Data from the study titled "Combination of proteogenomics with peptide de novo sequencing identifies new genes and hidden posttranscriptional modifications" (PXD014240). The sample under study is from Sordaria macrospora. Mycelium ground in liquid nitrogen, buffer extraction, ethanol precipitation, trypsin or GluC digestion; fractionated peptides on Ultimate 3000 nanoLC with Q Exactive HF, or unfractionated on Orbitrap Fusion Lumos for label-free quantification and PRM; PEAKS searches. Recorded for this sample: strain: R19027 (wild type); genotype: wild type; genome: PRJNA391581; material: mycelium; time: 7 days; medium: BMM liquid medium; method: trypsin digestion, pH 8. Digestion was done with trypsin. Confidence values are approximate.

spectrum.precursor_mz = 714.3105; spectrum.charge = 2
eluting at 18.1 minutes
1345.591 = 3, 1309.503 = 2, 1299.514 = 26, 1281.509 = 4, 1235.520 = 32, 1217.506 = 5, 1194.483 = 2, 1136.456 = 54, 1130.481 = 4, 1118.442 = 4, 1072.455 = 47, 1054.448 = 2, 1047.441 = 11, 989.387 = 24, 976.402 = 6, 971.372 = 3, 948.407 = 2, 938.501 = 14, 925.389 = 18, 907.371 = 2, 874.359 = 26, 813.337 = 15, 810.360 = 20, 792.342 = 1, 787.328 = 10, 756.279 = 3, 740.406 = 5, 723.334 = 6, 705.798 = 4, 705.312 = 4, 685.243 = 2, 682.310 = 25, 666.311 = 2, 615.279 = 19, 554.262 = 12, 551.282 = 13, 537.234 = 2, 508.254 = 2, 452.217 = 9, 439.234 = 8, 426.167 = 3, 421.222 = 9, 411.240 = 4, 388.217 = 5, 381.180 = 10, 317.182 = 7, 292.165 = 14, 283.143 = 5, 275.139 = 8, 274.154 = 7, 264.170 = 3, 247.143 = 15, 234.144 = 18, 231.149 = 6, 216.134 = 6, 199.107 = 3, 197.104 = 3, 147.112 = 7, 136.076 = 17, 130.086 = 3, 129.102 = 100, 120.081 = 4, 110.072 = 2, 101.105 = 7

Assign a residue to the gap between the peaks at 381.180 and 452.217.
The residue mass of alanine (A) is 71.037, which matches the gap of 71.037.

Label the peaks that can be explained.
y1 +K = 147.112; y2 +S = 234.144; y3 +M[+15.9949] = 381.180; y4 +A = 452.217; y5 +Y = 615.279; y7 +GD = 787.328; y8 +S = 874.359; y9 +D = 989.387; y10 +F = 1136.456; y11 +Y = 1299.514; b2 +KY = 292.165; b3 +F = 439.234; b4 +D = 554.262; b7 +SGD = 813.337; b8 +Y = 976.402; b9 +A = 1047.441; b10 +M[+15.9949] = 1194.483; b11 +S = 1281.509; y1-H2O = 129.102; y1-NH3 = 130.086; y2-H2O = 216.134; y3-CH4SO = 317.182; y4-CH4SO = 388.217; y5-CH4SO = 551.282; y6-CH4SO = 666.311; y7-CH4SO = 723.334; y8-CH4SO = 810.360; y9-CH4SO = 925.389; y9-H2O = 971.372; y10-CH4SO = 1072.455; y10-H2O = 1118.442; y11-CH4SO = 1235.520; b2-H2O = 274.154; b2-NH3 = 275.139; b3-H2O = 421.222; b4-NH3 = 537.234; b10-CH4SO = 1130.481; b11-CH4SO = 1217.506; a1 = 101.105; a2 = 264.170; a3 = 411.240; a8 = 948.407; precursor-CH4SO++ = 682.310; precursor-H2O++ = 705.312; precursor-NH3++ = 705.798; internal YFD = 426.167; imm F = 120.081; imm Y = 136.076

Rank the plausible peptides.
KYFDSGDYAM[+15.9949]SK [99%]

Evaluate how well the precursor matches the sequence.
Computed m/z 714.3110, giving -0.7 ppm error.